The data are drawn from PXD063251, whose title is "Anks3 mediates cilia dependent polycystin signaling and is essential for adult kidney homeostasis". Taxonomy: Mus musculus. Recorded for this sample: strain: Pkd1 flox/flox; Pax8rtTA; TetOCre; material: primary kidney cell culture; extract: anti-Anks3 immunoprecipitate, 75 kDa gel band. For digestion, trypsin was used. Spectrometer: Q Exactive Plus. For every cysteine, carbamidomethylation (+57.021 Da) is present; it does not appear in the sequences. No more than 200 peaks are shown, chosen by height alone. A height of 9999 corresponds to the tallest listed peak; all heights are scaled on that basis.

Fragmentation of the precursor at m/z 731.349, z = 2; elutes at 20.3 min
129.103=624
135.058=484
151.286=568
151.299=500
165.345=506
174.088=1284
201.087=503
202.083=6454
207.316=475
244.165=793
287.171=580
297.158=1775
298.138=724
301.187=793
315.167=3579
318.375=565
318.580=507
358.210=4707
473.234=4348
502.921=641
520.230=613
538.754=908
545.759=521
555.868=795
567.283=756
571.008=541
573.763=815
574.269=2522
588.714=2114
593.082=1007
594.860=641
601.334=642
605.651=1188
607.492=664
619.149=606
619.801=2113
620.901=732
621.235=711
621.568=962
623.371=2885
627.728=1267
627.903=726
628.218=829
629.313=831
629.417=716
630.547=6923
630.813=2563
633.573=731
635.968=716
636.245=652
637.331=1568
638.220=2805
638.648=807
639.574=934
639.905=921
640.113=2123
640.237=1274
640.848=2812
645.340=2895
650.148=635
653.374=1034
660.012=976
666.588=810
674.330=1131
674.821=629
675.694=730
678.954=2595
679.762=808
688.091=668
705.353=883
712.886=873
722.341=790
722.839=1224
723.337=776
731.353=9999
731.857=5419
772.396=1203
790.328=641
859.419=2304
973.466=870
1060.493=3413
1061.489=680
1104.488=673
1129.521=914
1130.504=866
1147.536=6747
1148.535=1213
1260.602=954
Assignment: NSLSSNSGNKN[Deamidated]GGPK
Confidence: 99%
Alternative assignments: none
Modifications: deamidation on N11; Molecular formula: C57H96N20O25; Explained intensity: 52%; Cleavages seen: 12 of 14; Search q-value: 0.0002; Source protein: Sciellin (Scel, Q9EQG3); Location: 525-539; Protein's organism: Mus musculus; Residues the ladder does not order: G8-N9, P14-K15
Assignments: 129.103 y_1-H2O, 174.088 a_2, 202.083 b_2, 244.165 y_2, 287.171 a_3, 297.158 b_3-H2O, 298.138 b_3-NH3, 301.187 y_3, 315.167 b_3, 358.210 y_4, 473.234 y_5, 574.269 y_12^2+, 601.334 y_6, 630.813 y_13^2+, 674.330 y_14^2+, 722.341 prec-H2O^2+, 722.839 prec-NH3^2+, 723.337 prec-NH3^2+ isotope, 731.353 prec^2+, 731.857 prec^2+ isotope, 772.396 y_8, 859.419 y_9, 973.466 y_10, 1060.493 y_11, 1061.489 y_11 isotope, 1104.488 b_11, 1129.521 y_12-H2O, 1130.504 y_12-NH3, 1147.536 y_12, 1148.535 y_12 isotope, 1260.602 y_13